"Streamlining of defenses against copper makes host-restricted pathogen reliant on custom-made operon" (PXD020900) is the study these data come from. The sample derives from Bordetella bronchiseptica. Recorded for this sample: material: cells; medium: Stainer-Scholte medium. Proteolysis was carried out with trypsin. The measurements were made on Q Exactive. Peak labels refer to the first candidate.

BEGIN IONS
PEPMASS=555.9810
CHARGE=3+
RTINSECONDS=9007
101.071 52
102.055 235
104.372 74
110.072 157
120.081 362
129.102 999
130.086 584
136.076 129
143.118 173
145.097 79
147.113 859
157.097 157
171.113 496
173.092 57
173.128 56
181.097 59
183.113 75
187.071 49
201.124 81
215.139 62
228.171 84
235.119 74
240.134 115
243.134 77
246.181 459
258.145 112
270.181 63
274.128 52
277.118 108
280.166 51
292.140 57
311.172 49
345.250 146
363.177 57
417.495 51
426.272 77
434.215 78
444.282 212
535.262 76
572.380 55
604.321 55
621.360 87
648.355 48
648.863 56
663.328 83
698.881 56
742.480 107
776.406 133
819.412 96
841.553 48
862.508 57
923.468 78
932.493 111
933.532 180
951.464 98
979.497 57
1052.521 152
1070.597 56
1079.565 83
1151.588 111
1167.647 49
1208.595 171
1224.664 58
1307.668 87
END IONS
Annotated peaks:
129.102 y1-H2O
147.113 y1
130.086 y1-NH3
171.113 b2
246.181 y2
120.081 Imm-F
102.055 Imm-E
933.532 y8
143.118 a2
110.072 Imm-H
157.097 internal-GV
345.250 y3
240.134 internal-GVT-H2O
258.145 internal-GVT
932.493 b10
277.118 internal-FE
621.360 y5
228.171 y2-H2O
201.124 internal-VT
145.097 internal-TA-CO
434.215 internal-PHAQ
183.113 internal-VT-H2O
235.119 internal-PH
270.181 b3
1224.664 y11
292.140 internal-GPH
862.508 y7
363.177 internal-AGPH
173.092 internal-TA
173.128 y3 2+
698.881 y13 2+
1070.597 y9
604.321 y11-NH3 2+
101.071 Imm-Q
1167.647 y10
648.355 y12 2+
Match: IGVTAGPHAQIFEVVK [firm, 99%]
Molecular formula: C77H124N20O21 | Cleavages seen: 13 of 15 | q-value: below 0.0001 | Order not shown by the fragments: I1-G2, F12-E13